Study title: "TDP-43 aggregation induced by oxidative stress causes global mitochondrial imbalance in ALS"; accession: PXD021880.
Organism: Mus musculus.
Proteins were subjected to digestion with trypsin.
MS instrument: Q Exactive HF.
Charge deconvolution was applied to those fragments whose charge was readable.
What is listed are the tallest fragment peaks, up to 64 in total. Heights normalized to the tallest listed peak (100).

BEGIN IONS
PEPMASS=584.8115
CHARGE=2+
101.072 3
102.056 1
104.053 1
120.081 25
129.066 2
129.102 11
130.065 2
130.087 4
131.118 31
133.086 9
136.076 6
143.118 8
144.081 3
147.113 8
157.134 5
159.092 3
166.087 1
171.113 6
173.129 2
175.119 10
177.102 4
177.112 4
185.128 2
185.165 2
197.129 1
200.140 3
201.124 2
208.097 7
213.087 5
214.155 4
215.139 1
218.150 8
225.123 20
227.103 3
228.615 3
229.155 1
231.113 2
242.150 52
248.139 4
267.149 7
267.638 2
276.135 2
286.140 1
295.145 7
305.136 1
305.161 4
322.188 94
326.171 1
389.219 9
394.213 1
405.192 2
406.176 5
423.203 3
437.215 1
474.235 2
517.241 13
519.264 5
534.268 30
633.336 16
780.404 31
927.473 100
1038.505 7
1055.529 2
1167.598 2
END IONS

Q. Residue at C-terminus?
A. Arginine, R.

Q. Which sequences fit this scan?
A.
1) IQFFVPDFR [0.99]

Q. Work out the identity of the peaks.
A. {"175.12": "y1", "322.19": "y2", "437.22": "y3", "534.27": "y4", "267.64": "y4^2", "633.34": "y5", "780.40": "y6", "927.47": "y7", "1055.53": "y8", "242.15": "b2", "389.22": "b3", "305.16": "y2-NH3", "517.24": "y4-NH3", "1038.51": "y8-NH3", "225.12": "b2-NH3", "519.26": "b4-NH3", "214.16": "a2", "197.13": "int VP", "213.09": "int PD", "248.14": "int QF-CO", "267.15": "int FF-CO", "276.14": "int QF", "295.15": "int FF", "394.21": "int FFV", "423.20": "int QFF", "101.07": "imm. Q", "120.08": "imm. F"}